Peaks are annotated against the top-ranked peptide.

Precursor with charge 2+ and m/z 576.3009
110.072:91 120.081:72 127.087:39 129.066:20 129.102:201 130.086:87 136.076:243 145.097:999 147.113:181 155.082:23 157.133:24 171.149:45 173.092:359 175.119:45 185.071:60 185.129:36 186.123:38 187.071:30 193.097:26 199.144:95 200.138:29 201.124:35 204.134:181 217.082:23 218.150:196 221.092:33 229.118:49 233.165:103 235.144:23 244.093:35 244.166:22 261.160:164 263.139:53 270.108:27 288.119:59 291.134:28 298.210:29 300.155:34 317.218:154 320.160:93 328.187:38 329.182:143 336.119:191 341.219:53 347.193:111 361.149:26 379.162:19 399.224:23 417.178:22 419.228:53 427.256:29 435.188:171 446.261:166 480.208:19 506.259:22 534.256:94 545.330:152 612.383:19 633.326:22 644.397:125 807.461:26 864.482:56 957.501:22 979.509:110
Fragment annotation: y1 (147.113), y2 (218.150), y3 (347.193), y4 (446.261), y5 (545.330), y6 (644.397), y7 (807.461), y8 (864.482), y9 (979.509), b2 (173.092), b3 (288.119), y1-H2O (129.102), y1-NH3 (130.086), y2-H2O (200.138), y2-NH3 (201.124), y3-H2O (329.182), b2-H2O (155.082), b3-H2O (270.108), a2 (145.097), int VV-CO (171.149), int AD (187.071), int GY-CO (193.097), int VV (199.144), int GY (221.092), int VE (229.118), int YV-CO (235.144), int ADG (244.093), int YV (263.139), int VVV (298.210), int VEA (300.155), int GYV (320.160), int VVE (328.187), int DGY (336.119), int VVEA (399.224), int GYVV (419.228), int VVVE (427.256), int DGYV (435.188), Imm-Y (136.076)
Putative peptide: TADGYVVVEAK
Confidence: 99%
Formula: C51H82N12O18 | Calculated mass: 1150.5870 Da | Precursor error: +0.2 ppm | Bonds covered: 9 of 10 | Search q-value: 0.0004 | Observed mass: 1150.587 Da | Residues whose order the peaks leave open: T1-A2

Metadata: The study's record names Spodoptera frugiperda and Trichoplusia ni. Recorded for this sample: strain: Sf21; material: cells; extract: tryptic peptides, high pH reversed-phase prefractionated; method: MaxQuant Andromeda peak list, HCD FTMS. Enzyme: trypsin. Peaks come from MaxQuant's processed lists, in which most multiply charged fragments are given as 1+.